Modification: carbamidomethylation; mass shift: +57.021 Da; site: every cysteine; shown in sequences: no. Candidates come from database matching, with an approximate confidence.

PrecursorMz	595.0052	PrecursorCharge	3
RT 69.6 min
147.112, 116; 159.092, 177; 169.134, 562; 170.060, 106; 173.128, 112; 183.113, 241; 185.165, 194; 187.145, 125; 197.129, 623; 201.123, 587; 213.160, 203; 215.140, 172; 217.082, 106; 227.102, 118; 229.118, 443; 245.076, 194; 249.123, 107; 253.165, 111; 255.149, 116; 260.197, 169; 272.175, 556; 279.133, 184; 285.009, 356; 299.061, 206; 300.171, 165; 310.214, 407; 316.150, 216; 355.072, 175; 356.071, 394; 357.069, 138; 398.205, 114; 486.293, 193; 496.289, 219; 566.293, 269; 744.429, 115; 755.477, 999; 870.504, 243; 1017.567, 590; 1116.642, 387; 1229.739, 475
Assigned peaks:
y6 755.477
y8 1017.567
a2 201.123
b2 229.118
int PVL 310.214
y9 1116.642
y7 870.504
int LRPE 496.289
y4 486.293
y2 260.197
y1 147.112
Top hit: IDEPVLVFDLRPEIK
P(correct): 0.99
Mods: none; Formula: C83H135N19O24; Theoretical neutral mass: 1781.9927 Da; Precursor error: +0.6 ppm; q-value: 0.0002; Protein: 5-methyltetrahydropteroyltriglutamate--homocysteine S-methyltransferase (MMYC01_210175, A0A175VRB1); Residues: 208-222; Protein's organism: Madurella mycetomatis; Order not fixed by the main ion series: I1-D2, E3-L6, L10-R11, P12-E13

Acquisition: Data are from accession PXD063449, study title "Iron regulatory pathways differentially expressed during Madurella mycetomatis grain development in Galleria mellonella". The sample originates from Madurella mycetomatis. Conditions of this sample: strain: MM55; material: mycelia; treatment: iron limitation; time: 7 days; medium: iron-deplete yeast nitrogen base with glucose and glutamine, pH 6.5; extract: SDS lysate, FASP tryptic digest. Protease: trypsin. The instrument in this experiment was Q Exactive; ions were fragmented by HCD.